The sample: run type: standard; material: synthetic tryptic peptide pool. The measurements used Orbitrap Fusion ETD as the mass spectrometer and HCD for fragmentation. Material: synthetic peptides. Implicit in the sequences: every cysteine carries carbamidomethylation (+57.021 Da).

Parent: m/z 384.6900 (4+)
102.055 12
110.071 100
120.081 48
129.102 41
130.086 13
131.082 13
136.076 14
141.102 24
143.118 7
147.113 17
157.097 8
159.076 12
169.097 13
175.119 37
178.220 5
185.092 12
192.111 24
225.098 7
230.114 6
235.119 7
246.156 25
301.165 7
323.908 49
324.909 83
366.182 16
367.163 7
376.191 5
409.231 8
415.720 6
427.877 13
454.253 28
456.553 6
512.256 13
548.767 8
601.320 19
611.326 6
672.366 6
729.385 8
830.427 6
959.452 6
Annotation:
y1+ +R	175.119
y2+ +A	246.156
y3++ +H	192.111
y4+ +A	454.253
y5+ +F	601.320
y5++	301.165
y6+ +A	672.366
y7+ +G	729.385
y8+ +T	830.427
y8++	415.720
y10++ +HE	548.767
y10+++	366.182
y13+++ +SPS	456.553
b2+ +PA	169.097
a2+	141.102
int AS-CO	131.082
int SP-CO	157.097
int AS	159.076
int SP	185.092
int SH	225.098
int TGA	230.114
E immonium	102.055
H immonium	110.071
F immonium	120.081
Matches: {"PASPSHETGAFAHAR": "very high, 99%"}
Elemental formula: C66H98N22O21 | Theoretical neutral mass: 1534.7277 Da | Precursor mass error: +2.1 ppm | Intensity explained: 60% | Cleavages seen: 10 of 14 | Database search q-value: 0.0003 | Neutral mass: 1534.731 Da | Residues the ladder does not order: P1-A2, S3-S5, H6-E7